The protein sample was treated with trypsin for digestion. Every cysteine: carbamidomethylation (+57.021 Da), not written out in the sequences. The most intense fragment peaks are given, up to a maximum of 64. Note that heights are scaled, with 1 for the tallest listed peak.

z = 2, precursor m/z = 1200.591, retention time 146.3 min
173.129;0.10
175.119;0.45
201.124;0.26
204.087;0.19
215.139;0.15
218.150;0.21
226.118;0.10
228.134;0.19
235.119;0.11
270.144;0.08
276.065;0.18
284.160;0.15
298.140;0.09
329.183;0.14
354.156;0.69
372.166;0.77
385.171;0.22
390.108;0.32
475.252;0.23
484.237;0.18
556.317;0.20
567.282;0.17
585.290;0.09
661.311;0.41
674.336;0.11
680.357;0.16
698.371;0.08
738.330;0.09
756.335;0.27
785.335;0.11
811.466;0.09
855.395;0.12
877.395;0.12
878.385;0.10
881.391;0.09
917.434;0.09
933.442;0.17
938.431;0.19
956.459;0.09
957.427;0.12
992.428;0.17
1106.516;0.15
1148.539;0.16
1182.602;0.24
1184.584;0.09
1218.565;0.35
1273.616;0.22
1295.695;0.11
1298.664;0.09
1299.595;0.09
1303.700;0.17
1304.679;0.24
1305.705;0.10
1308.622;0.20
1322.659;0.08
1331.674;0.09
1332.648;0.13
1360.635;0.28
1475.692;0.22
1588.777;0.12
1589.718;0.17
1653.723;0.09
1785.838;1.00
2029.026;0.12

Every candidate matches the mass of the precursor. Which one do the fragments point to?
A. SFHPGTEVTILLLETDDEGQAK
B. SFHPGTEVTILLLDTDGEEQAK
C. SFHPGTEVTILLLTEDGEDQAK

Answer: B
Match counts for b and y ions: 11 for A, 14 for B and 11 for C.

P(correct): 90%
Labelled peaks:
218.150: y2+
475.252: y4+
661.311: y6+
877.395: y8+
992.428: y9+
1218.565: y11+
1331.674: y12+
2029.026: y19+
372.166: b3+
756.335: b7+
855.395: b8+
956.459: b9+
1182.602: b11+
1295.695: b12+
201.124: y2-NH3+
329.183: y3-NH3+
354.156: b3-H2O+
738.330: b7-H2O+
938.431: b9-H2O+
385.171: PGTE internal
484.237: PGTEV internal
585.290: PGTEVT internal